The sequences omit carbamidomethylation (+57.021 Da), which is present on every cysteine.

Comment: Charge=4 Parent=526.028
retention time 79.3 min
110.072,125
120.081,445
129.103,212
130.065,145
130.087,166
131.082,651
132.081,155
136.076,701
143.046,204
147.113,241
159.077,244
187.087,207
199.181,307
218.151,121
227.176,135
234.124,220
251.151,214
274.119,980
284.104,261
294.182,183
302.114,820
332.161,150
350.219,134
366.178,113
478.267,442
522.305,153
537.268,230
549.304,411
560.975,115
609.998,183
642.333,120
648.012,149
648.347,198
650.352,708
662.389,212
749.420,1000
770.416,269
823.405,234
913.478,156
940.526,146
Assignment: SANFLDHLYVGIPRPSGEK as its M+1 isotope
Assignment confidence: probable, 90%
Also possible: none found
Modifications: none | Elemental formula: C95H146N26O28 | Calculated mass: 2099.0800 Da | Intensity explained: 32% | Bond coverage: 5 of 18 | Protein match: T-cell immunomodulatory protein (ITFG1, Q8TB96) | Position in protein: 508-526 | Protein's organism: Homo sapiens | Precursor neutral mass: 2100.083 Da (M+1 peak)
Identified fragments: 147.113 = y1; 770.416 = y7; 940.526 = y9; 609.998 = y16+++; 648.012 = y17+++; 159.077 = b2; 129.103 = y1-H2O; 130.087 = y1-NH3; 131.082 = a2; 366.178 = int(LDH); 110.072 = immonium H; 120.081 = immonium F; 136.076 = immonium Y; 648.347 = y17+++ 13C

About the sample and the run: Species: Homo sapiens. The proteins were cleaved with trypsin. Ion dissociation was performed by HCD.